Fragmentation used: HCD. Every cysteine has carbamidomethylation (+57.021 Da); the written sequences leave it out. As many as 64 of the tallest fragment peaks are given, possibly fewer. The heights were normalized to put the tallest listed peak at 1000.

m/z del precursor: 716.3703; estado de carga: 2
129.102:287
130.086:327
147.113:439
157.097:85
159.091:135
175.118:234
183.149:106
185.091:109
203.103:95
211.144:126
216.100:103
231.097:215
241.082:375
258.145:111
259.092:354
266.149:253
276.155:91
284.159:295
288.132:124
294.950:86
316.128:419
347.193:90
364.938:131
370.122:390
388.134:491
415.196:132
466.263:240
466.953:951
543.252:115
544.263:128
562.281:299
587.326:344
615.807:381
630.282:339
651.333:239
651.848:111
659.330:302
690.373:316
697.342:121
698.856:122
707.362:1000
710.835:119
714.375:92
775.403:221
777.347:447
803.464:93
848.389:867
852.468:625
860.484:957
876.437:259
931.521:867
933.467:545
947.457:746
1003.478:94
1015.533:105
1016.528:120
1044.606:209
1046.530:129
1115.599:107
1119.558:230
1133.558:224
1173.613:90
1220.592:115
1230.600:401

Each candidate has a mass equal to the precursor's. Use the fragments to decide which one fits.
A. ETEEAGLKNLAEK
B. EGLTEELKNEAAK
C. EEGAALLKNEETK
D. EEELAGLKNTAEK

Selected: D, EEELAGLKNTAEK. A count of matched b and y ions gives 5 for A, 2 for B, 4 for C and 14 for D.

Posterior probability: 0.99
Peak labels:
129.102 → y1-H2O
130.086 → y1-NH3
147.113 → y1
216.100 → internal NT
231.097 → a2
241.082 → b2-H2O
258.145 → y2-H2O
259.092 → b2
276.155 → y2
347.193 → y3
370.122 → b3-H2O
388.134 → b3
466.263 → y9 2+
562.281 → y5
587.326 → y11 2+
651.848 → y12 2+
690.373 → y6
707.362 → prec-H2O 2+
803.464 → y7
860.484 → y8
931.521 → y9
1044.606 → y10